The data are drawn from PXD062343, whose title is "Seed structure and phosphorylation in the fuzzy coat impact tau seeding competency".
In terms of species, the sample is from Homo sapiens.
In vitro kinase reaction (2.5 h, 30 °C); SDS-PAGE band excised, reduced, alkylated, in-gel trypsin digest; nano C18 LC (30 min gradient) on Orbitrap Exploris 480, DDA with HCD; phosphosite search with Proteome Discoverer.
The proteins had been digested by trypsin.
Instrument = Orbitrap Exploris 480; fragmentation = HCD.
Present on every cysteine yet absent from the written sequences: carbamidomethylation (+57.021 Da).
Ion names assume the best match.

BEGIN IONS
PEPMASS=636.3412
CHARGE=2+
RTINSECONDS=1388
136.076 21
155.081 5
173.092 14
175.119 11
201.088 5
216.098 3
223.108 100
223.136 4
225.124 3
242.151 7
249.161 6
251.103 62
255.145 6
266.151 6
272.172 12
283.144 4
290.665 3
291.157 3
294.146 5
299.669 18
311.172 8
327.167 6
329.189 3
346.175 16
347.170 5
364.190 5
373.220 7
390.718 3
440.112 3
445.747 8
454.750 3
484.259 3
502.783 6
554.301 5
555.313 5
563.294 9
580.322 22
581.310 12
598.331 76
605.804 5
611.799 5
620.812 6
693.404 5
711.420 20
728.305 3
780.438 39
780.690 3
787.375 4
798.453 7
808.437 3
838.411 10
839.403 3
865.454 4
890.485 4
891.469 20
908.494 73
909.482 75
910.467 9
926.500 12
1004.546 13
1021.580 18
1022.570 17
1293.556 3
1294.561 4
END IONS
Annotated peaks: a2 = 223.108 | y5 = 598.331 | y8 = 908.494 | b2 = 251.103 | y7 = 780.438 | y5-H2O = 580.322 | imm(Y) = 136.076 | y8-NH3 = 891.469 | y6 = 711.420 | y5^2+ = 299.669 | y9 = 1021.580 | b3-H2O = 346.175 | y9-NH3 = 1004.546 | y2 = 272.172 | y5-NH3 = 581.310 | y1 = 175.119 | internal-IQS[-18.0106] = 311.172 | y8-H2O^2+ = 445.747 | internal-IQ = 242.151 | y3 = 373.220 | y2-NH3 = 255.145 | y9-NH3^2+ = 502.783 | internal-PQT = 327.167 | y6-H2O = 693.404 | b3 = 364.190 | y8-H2O = 890.485 | y8^2+ = 454.750 | y5-H2O^2+ = 290.665 | y7^2+ = 390.718 | y5-NH3^2+ = 291.157
Best hit: SYIQS[-18.0106]LPQTPR
Assignment confidence: 90%
Not ruled out: none found
Mods: dehydration on S5 | Calculated mass: 1270.6670 Da | Explained intensity: 70% | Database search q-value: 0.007 | Organism: Homo sapiens | Neutral mass: 1270.668 Da